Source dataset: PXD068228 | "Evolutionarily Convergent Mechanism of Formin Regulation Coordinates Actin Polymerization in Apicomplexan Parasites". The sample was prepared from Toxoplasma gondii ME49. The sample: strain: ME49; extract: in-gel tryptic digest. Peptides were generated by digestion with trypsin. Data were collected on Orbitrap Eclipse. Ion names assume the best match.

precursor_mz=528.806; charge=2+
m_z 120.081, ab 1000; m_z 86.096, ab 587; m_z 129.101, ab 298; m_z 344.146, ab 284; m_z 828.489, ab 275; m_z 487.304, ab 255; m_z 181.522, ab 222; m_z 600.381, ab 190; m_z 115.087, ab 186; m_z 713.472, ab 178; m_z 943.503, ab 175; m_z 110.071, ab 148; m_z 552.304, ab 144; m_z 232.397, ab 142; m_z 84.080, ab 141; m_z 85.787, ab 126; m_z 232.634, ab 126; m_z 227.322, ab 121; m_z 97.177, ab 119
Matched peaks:
  86.096 Imm-L/I
  344.146 b3+
  487.304 y4+
  552.304 b5-H2O+
  600.381 y5+
  713.472 y6+
  828.489 y7+
  943.503 y8+
Likeliest peptide: LDDLLALQR
Confidence in the match: 99%
Share of listed intensity explained: 44%
Protein: Transmembrane protein (TGME49_241240, S8GFM4)
Location: 92-100
Protein's organism: Toxoplasma gondii